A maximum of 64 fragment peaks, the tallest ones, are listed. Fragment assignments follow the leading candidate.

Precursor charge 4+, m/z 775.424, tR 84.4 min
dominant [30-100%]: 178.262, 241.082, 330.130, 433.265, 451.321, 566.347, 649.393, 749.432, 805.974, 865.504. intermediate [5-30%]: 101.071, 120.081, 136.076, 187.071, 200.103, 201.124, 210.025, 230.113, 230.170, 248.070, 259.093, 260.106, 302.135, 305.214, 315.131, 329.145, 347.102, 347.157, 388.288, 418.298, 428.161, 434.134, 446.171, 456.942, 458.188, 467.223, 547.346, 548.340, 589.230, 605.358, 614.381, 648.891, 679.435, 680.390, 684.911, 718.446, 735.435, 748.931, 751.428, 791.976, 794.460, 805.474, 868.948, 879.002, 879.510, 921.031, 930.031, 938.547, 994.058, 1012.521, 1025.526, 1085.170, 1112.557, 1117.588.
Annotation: y1 +K[TMTpro] 451.321; y2 +D 566.347; y3 +L 679.435; y4 +D 794.460; y6 +C[Carbamidomethyl]A 1025.526; y7 +S 1112.557; b1 +[TMTpro]-L 418.298; b3 +FD 680.390; b4 +A 751.428; b6++ +NK[TMTpro] 649.393; b7++ +A 684.911; b8++ +E 749.432; b9++ +L 805.974; b10++ +F 879.510; b11++ +T 930.031; b12++ +Q 994.058; b14++ +SC[Carbamidomethyl] 1117.588; y2-H2O 548.340; b11-H2O++ 921.031; internal DA 187.071; internal TQ 230.113; internal SC[Carbamidomethyl] 248.070; internal C[Carbamidomethyl]AD 347.102; internal SC[Carbamidomethyl]AD 434.134; imm Q 101.071; imm F 120.081; cleaved tag 305.214
Top candidate: [TMTpro]-LFDANK[TMTpro]AELFTQSC[Carbamidomethyl]ADLDK[TMTpro]
Reliability: high
Competing matches: n/a
Modifications: a TMTpro tag on the N-terminus, a TMTpro tag on K6, carbamidomethylation on C14 and a TMTpro tag on K19 | Calculated monoisotopic mass: 3097.6576 Da | From protein: Spectrin beta chain, non-erythrocytic 1 (Sptbn1, Q62261) | Residues: 1376-1394 | Residues the ladder does not order: F2-D3, N5-K6

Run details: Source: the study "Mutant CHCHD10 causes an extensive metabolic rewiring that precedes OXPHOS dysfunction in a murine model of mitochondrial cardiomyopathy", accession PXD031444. organism=Mus musculus. The digesting enzyme was trypsin. Which instrument and fragmentation? Orbitrap Fusion Lumos and HCD.